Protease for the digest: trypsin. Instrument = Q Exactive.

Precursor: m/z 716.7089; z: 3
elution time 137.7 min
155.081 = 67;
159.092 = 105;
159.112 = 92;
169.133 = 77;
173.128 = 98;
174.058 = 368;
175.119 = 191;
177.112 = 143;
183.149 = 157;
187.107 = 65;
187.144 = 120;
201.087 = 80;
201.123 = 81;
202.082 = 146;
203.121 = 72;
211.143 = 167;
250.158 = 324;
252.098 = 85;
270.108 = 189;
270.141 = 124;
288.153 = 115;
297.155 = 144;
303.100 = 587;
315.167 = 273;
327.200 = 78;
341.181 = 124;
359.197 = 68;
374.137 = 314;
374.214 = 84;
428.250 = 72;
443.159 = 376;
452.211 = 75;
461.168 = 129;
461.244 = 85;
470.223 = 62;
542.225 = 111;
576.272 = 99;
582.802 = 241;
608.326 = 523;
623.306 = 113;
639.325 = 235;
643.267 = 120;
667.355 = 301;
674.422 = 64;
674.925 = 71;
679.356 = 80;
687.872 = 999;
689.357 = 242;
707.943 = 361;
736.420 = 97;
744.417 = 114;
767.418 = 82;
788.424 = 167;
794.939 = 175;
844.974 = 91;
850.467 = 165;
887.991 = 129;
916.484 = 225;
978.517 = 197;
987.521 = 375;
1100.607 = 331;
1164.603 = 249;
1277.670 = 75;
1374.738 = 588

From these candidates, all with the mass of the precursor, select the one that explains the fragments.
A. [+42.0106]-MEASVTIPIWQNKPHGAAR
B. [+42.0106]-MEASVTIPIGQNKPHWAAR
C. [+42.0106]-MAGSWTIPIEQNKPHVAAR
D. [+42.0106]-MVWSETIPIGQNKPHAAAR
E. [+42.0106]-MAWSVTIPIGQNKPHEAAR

Option A: [+42.0106]-MEASVTIPIWQNKPHGAAR. Matching the b and y ions to the spectrum gives 17 for A, 13 for B, 2 for C, 2 for D and 2 for E.

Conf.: 0.99
Fragment assignments:
y1: 175.12
y4: 374.21
y6: 608.33
y7: 736.42
y8: 850.47
y9: 978.52
y10: 1164.60
y10++: 582.80
y12: 1374.74
y12++: 687.87
y13++: 744.42
y14++: 794.94
y16++: 887.99
b1: 174.06
b2: 303.10
b3: 374.14
b4: 461.17
y12-NH3++: 679.36
b4-H2O: 443.16
b5-H2O: 542.23
b6-H2O: 643.27
SV-CO internal: 159.11
VT-CO internal: 173.13
IP-CO internal: 183.15
SV internal: 187.11
EA internal: 201.09
VT internal: 201.12
IP internal: 211.14
SVT internal: 288.15
PIWQN internal: 639.33
PIWQNK internal: 767.42
imm. W: 159.09